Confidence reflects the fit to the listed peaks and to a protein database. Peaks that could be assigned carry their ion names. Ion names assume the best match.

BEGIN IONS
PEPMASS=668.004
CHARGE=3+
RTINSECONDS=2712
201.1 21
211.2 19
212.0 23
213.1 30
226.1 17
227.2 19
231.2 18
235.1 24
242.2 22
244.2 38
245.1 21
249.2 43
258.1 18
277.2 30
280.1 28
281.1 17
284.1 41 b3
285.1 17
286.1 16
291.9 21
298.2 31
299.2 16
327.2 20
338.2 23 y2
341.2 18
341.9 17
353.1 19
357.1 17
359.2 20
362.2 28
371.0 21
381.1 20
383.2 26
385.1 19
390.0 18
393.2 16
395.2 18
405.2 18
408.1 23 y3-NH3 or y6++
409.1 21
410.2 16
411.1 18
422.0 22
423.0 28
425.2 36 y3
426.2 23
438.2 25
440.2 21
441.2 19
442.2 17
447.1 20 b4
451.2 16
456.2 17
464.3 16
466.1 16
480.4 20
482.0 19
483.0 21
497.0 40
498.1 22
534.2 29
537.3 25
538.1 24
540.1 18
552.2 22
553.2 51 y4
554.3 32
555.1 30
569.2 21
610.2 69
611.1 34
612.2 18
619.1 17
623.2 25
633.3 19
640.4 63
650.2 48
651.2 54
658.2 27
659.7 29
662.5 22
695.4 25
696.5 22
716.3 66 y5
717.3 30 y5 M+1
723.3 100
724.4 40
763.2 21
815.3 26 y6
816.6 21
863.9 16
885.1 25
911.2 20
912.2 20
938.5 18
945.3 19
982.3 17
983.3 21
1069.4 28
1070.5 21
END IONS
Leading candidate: GIIYLQPDGTEVYQSYR
Confidence: strong, 90%
Elemental formula: C91H136N22O29 | Source protein: Polyketide synthase PksJ (pksJ, P40806) | Residues: 47-63 | Species: Bacillus subtilis

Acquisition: The specimen is from Bacillus subtilis subsp. subtilis NCIB 3610 = ATCC 6051 = DSM 10. Sample conditions: strain: NCIB 3610; material: pellicle biofilm cells; time: 28 h. Cleavage enzyme: trypsin. The fragments were produced by HCD. Low-resolution MS/MS; allow 0.5 m/z on fragment masses.